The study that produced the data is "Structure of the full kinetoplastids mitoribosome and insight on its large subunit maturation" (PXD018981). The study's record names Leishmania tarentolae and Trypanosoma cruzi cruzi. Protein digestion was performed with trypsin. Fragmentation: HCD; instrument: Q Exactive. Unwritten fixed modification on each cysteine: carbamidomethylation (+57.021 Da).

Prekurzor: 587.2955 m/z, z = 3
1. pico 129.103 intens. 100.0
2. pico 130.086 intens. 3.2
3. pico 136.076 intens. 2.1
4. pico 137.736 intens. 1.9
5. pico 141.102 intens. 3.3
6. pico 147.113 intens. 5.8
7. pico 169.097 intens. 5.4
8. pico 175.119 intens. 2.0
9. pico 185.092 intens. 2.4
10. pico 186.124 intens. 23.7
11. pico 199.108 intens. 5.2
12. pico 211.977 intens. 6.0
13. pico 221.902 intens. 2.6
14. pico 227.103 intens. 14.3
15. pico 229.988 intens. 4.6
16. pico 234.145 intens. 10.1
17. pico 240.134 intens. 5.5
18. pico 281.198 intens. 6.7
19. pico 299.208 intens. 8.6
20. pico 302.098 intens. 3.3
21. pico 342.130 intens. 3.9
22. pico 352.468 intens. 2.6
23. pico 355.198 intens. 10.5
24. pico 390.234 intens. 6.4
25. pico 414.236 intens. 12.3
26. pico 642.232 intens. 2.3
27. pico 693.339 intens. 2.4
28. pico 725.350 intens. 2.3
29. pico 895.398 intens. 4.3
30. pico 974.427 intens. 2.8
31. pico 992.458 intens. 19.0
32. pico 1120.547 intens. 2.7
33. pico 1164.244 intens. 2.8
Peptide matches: {"GKLDPEKPSDTSDGVSK": 0.99}
Monoisotopic mass: 1758.8636 Da
Precursor mass error: +0.6 ppm
Backbone bonds with an ion: 10 of 16
Organism: Leishmania tarentolae
Ions assigned: 147.113 is y1 +K; 234.145 is y2 +S; 390.234 is y4 +GV; 693.339 is y7 +TSD; 895.398 is y9 +SD; 992.458 is y10 +P; 1120.547 is y11 +K; 186.124 is b2 +GK; 299.208 is b3 +L; 414.236 is b4 +D; 129.103 is y1-H2O; 130.086 is y1-NH3; 169.097 is b2-NH3; 281.198 is b3-H2O; 141.102 is b3-H2O 2+; 199.108 is b4-NH3 2+; 185.092 is int PS; 227.103 is int PE; 342.130 is int DPE; 355.198 is int PEK